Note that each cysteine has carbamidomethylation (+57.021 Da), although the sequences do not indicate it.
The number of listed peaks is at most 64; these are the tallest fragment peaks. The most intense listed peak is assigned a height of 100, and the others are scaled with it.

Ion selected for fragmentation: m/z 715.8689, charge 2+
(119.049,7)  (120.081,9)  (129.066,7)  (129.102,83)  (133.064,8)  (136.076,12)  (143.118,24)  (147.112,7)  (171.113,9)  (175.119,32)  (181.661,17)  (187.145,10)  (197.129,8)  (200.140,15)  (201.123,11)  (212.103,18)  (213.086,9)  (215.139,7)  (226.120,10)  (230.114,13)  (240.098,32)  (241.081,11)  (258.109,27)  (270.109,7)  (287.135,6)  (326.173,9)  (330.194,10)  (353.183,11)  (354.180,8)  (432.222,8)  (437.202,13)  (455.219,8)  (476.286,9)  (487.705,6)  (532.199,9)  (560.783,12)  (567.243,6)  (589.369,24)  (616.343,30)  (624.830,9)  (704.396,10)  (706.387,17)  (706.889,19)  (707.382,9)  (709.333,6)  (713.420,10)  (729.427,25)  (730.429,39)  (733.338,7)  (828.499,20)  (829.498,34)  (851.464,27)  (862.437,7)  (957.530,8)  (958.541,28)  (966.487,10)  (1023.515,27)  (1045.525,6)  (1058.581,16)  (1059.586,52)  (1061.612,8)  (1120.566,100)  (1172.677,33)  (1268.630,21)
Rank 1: [Gln->pyro-Glu]-QAKPGDFDLSTLR
Reliability: almost certain, 99%
Lower-ranked matches: nothing close
PTMs: cyclisation to pyroglutamate on the N-terminus
Elemental formula: C63H99N17O21
Theoretical neutral mass: 1429.7201 Da
Error: +2.2 ppm
Backbone bonds with an ion: 9 of 12
From protein: Putative ligase Rv1013 (pks16, O05598)
Order taken from the database: Q1-A2, S10-L12
Ions assigned: 1120.566 [y10] | 175.119 [y1] | 851.464 [y7] | 1023.515 [y9] | 589.369 [y5] | 560.783 [y10++] | 704.396 [y6] | 966.487 [y8] | 476.286 [y4] | 120.081 [F immonium] | 624.830 [y11++] | 270.109 [PGD internal] | 709.333 [b7-H2O]
Looks chimeric with: QEITEVIALQER, charge 2, m/z 714.89; its peaks: 258.109 [b2] | 432.222 [y3] | 616.343 [y5] | 729.427 [y6] | 828.499 [y7] | 1058.581 [y9]

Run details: The origin of the sample is Mycobacterium tuberculosis H37Rv. The protease here was trypsin. Which instrument? Orbitrap Eclipse.